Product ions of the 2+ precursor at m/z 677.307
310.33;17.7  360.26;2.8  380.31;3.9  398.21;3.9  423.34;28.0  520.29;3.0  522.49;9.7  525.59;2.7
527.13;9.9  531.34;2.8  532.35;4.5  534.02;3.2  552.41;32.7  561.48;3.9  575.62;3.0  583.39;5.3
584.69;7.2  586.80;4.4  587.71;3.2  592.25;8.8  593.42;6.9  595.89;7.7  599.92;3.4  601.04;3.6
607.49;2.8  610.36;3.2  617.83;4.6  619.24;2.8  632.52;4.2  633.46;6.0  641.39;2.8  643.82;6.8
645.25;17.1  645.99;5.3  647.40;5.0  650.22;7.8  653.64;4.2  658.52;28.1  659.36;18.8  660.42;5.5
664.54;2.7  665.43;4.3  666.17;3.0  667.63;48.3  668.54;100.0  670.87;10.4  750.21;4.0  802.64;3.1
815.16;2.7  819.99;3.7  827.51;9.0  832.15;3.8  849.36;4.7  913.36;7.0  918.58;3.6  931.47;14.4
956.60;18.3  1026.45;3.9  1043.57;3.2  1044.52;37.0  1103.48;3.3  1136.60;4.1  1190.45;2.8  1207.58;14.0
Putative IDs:
  YSM[Oxidation]EMSSVIYK: near certain, 99%
PTMs: oxidation on M3
Theoretical neutral mass: 1352.5992 Da
Intensity explained: 51%
Bond coverage: 8 of 10
Measured neutral mass: 1352.599 Da
Residues the ladder does not order: M5-S7
Assigned peaks:
310.33 y2
380.31 b3-H2O
398.21 b3
423.34 y3
522.49 y4
527.13 b4
552.41 y9(2+)
595.89 y10(2+)
668.54 precursor-H2O(2+)
827.51 y7
913.36 b8-H2O
931.47 b8
956.60 y8
1026.45 b9-H2O
1044.52 b9
1207.58 b10

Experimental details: Sample conditions: organism: Glycine max. Protein digestion was performed with trypsin. Spectra were acquired on LTQ Orbitrap. Fragment tolerance: 0.5 m/z.